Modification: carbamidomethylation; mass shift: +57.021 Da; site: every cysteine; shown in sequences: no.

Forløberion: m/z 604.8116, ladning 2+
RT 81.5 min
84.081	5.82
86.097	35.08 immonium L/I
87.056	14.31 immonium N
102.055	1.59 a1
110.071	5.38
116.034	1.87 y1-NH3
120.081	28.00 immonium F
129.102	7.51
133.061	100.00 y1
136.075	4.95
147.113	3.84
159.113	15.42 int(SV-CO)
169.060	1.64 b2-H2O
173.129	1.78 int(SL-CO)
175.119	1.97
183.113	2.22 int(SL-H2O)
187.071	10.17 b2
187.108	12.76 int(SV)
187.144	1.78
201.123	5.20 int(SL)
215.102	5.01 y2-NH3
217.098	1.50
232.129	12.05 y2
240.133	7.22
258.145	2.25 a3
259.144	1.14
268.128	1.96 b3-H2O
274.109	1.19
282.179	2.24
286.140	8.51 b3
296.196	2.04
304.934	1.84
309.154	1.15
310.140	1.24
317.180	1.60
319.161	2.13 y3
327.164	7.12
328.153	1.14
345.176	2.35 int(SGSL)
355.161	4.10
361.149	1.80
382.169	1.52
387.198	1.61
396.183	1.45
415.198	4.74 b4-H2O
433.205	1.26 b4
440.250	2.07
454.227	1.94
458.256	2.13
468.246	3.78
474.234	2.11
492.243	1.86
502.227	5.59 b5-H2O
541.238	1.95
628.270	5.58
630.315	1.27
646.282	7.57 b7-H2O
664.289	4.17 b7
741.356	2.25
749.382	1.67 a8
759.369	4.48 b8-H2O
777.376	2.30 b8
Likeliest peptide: EGVFSGSLLSVN
Posterior probability: 99%
PTMs: none; Calculated mass: 1207.6085 Da; Backbone bonds with an ion: 8 of 11; Protein: Uncharacterized protein (DPMN_186528, A0A9D4DNF8); Location: 999-1010; Stretches of unproven order: E1-G2, S5-S7

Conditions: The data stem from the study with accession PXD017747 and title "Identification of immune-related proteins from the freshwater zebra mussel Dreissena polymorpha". Organism: Dreissena polymorpha. Protease used: trypsin. These spectra were measured on Q Exactive HF.